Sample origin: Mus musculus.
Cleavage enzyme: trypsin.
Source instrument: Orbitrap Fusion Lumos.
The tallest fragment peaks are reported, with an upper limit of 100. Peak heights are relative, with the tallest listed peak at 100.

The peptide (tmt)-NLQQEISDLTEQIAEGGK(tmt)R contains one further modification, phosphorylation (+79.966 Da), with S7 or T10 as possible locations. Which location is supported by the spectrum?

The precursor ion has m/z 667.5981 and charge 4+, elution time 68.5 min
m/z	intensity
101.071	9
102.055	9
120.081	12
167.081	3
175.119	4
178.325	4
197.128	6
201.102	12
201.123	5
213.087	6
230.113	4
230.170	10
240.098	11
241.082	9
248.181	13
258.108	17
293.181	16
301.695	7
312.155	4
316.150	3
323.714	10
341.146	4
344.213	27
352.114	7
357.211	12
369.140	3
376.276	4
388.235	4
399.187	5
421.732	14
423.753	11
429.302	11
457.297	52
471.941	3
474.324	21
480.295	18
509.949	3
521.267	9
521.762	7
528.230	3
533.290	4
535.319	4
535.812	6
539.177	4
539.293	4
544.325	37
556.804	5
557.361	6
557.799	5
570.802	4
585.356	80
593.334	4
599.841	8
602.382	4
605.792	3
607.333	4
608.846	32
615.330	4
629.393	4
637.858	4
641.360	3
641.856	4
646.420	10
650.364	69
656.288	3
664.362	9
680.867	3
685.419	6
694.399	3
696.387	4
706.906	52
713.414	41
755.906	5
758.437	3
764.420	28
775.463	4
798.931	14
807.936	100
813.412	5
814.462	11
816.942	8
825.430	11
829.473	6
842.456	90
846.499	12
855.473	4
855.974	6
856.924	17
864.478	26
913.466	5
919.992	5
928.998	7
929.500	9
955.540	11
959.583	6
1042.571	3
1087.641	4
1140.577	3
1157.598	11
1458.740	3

Result: site T10, (tmt)-NLQQEISDLT(ph)EQIAEGGK(tmt)R. On the basis of y12^2 at 813.412, b7 at 1042.571 and b8 at 1157.598, the site that fits is T10, not S7.

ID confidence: 99%
Labelled peaks: 101.071 -> Imm-Q; 102.055 -> Imm-E; 175.119 -> y1; 201.123 -> internal IS; 230.113 -> internal QE-CO; 230.170 -> intact tag; 240.098 -> internal QE-H2O; 258.108 -> internal QE; 316.150 -> internal ISD; 323.714 -> y4^2; 344.213 -> b1; 388.235 -> y5^2; 423.753 -> y6^2; 429.302 -> a2; 457.297 -> b2; 480.295 -> y7^2; 535.319 -> y8-H2O^2; 535.812 -> y8-NH3^2; 539.177 -> internal DLT(ph)E; 544.325 -> y8^2; 557.361 -> a3; 585.356 -> b3; 599.841 -> y9-H2O^2; 608.846 -> y9^2; 629.393 -> y4-NH3; 646.420 -> y4; 650.364 -> y10-H3PO4^2; 685.419 -> a4; 696.387 -> b4-NH3; 706.906 -> y11-H3PO4^2; 713.414 -> b4; 758.437 -> y5-NH3; 764.420 -> y12-H3PO4^2; 775.463 -> y5; 807.936 -> y13-H3PO4^2; 813.412 -> y12^2; 814.462 -> a5; 825.430 -> b5-NH3; 829.473 -> y6-NH3; 842.456 -> b5; 846.499 -> y6; 856.924 -> y13^2; 864.478 -> y14-H3PO4^2; 913.466 -> y14^2; 928.998 -> y15-H3PO4^2; 929.500 -> y15-H3PO4^2 iso1; 955.540 -> b6; 959.583 -> y7; 1042.571 -> b7; 1087.641 -> y8; 1140.577 -> b8-NH3; 1157.598 -> b8